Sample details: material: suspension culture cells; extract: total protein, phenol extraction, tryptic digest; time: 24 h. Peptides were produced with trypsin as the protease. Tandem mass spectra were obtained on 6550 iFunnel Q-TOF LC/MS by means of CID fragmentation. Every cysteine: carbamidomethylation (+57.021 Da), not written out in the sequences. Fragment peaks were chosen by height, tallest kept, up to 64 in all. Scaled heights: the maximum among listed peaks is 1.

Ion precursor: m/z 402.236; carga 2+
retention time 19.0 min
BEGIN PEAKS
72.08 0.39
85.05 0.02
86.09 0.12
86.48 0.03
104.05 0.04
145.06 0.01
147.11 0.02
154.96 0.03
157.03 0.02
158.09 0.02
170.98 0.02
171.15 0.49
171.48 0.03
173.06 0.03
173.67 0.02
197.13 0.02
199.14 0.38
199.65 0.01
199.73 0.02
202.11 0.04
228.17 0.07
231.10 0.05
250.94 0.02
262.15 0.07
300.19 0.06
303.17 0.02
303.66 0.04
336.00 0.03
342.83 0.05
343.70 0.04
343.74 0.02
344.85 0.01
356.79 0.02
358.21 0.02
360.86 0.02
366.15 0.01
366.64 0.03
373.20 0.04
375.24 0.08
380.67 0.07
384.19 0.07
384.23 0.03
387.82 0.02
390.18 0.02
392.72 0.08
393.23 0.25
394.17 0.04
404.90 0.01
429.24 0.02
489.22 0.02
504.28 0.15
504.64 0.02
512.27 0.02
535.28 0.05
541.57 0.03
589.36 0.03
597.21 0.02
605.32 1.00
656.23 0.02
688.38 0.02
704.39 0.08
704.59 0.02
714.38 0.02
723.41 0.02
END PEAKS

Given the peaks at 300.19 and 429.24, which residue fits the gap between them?
The two peaks differ by 129.05; this matches glutamate (E), residue mass 129.04.

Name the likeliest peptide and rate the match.
VVTELSR (probable, 95%)

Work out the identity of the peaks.
72.08 (imm V), 86.09 (imm L/I), 158.09 (y1-NH3), 171.15 (a2), 199.14 (b2), 231.10 (internal TE), 262.15 (y2), 300.19 (b3), 303.17 (y5^2), 343.70 (y6-H2O^2), 358.21 (y3-NH3), 375.24 (y3), 393.23 (precursor-H2O^2), 429.24 (b4), 504.28 (y4), 605.32 (y5), 704.39 (y6)

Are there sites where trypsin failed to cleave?
No missed sites.

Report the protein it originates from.
Chaperone protein (L484_004713, W9RSC3, Morus notabilis), residues 827 to 833.

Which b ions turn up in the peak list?
b2, b3 and b4.